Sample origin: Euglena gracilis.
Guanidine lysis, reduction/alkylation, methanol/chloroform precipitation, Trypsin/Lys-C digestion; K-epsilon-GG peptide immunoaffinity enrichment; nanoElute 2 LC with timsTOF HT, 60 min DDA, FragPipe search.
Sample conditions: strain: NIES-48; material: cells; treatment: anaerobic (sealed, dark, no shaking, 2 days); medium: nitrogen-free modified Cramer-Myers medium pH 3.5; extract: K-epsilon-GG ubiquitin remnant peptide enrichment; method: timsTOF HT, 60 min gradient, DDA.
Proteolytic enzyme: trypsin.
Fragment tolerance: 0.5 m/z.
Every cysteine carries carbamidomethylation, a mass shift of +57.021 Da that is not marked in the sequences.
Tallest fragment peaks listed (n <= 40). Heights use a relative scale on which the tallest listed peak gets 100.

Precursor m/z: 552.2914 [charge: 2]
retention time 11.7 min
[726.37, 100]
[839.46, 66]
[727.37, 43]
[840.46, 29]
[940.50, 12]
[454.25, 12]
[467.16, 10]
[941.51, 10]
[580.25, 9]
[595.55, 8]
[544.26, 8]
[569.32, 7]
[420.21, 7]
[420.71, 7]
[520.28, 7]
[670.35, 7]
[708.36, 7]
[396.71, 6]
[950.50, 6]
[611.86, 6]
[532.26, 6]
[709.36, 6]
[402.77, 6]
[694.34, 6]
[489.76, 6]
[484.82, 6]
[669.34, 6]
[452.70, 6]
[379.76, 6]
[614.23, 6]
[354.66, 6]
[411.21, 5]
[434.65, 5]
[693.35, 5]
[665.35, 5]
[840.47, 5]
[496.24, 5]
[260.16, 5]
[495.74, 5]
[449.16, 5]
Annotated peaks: 260.16 y2; 454.25 y4; 669.34 y6; 726.37 y7; 839.46 y8; 420.21 y8++; 940.50 y9; 708.36 y7-H2O; 544.26 parent-NH3++; 727.37 y7 isotope; 840.46 y8 isotope
Putative IDs:
#1 YTIGTNGHLK (0.99)
Modified residues: none
Chemical formula: C49H78N14O15
Calculated mass: 1102.5771 Da
Error: -8.0 ppm
Backbone bonds with an ion: 6 of 9
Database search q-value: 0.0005
From protein: Porin-like protein (Q9FPM7)
Location: 71-80
Residues whose order the peaks leave open: T5-N6, G7-H8, L9-K10